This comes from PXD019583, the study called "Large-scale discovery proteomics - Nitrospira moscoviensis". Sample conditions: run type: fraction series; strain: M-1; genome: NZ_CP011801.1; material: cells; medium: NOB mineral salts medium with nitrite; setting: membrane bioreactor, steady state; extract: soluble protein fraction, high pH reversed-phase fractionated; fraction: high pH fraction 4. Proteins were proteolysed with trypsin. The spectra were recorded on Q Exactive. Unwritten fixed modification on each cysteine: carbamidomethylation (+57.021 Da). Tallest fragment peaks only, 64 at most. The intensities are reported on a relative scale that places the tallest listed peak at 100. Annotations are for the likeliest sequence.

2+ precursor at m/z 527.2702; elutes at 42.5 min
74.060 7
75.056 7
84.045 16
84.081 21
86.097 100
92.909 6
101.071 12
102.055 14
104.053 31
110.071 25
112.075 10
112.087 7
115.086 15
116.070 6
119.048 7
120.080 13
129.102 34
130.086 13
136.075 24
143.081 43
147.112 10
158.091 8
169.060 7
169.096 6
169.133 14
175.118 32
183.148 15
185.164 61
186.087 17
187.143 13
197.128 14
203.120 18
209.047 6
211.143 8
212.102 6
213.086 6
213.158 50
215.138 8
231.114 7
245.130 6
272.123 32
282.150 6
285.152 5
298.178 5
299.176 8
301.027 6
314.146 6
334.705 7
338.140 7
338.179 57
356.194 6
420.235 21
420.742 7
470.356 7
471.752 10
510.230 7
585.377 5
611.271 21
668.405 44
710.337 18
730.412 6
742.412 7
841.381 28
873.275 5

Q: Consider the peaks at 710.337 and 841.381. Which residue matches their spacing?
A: The interval measures 131.044 and matches methionine (M), residue mass 131.040.

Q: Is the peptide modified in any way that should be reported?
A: Modifications to report: none.

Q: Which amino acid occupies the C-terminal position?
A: Residue: arginine (R).

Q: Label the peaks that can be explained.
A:
mz,ion
74.06,Imm-T
86.10,Imm-L/I
104.05,Imm-M
112.09,Imm-R-NH3
136.08,Imm-Y
158.09,y1-NH3
175.12,y1
185.16,a2
203.12,internal-MV-CO
213.16,b2
231.11,internal-MV
245.13,internal-LM
338.18,y2
510.23,y4
611.27,y5
710.34,y6
841.38,y7

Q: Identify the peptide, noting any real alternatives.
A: {"VLMVTGDYR": "confident, 99%"}

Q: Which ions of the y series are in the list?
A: y1, y2, y4, y5, y6 and y7.

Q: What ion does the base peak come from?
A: The peak at m/z 86.097 comes from Imm-L/I, that is, the immonium ion of leucine or isoleucine.